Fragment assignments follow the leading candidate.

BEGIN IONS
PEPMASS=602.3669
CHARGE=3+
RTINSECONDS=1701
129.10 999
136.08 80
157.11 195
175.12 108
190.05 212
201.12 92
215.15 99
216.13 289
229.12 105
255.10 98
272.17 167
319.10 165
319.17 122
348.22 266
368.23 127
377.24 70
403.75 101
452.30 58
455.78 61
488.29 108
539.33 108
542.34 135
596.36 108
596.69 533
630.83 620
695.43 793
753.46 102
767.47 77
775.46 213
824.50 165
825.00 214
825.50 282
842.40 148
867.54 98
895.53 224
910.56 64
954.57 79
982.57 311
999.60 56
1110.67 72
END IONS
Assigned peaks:
* 695.43 = y6
* 596.69 = precursor-NH3^3+
* 982.57 = b10
* 216.13 = internal SK
* 825.50 = y16^2+ iso1
* 348.22 = y6^2+
* 895.53 = b9
* 825.00 = y16^2+
* 775.46 = y15^2+
* 157.11 = y1-H2O
* 272.17 = y2
* 824.50 = b8
* 368.23 = b7-H2O^2+
* 596.36 = precursor-H2O^3+
* 175.12 = y1
* 753.46 = b7
* 403.75 = b8-H2O^2+
* 867.54 = a9
* 201.12 = internal VT
* 954.57 = a10
* 767.47 = b15^2+
* 1110.67 = b11
* 377.24 = b7^2+
* 910.56 = y8
* 455.78 = y8^2+
* 452.30 = b4
Top candidate: RVPVTVTAASKPGLRPR
Posterior probability: 99%
Chemical formula: C79H141N27O21 | Monoisotopic mass: 1804.0795 Da | Intensity explained: 61% | Cleavages seen: 10 of 16 | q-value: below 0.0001 | Neutral mass: 1804.079 Da

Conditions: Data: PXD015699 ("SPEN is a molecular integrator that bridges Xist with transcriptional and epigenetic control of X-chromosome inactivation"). The biological material was derived from Mus musculus. Experimental condition: material: nuclear extract; extract: GFP-trap immunoprecipitate. Peptides were produced with trypsin as the protease. For these measurements the instrument was Q Exactive HF-X and fragmentation was done by HCD.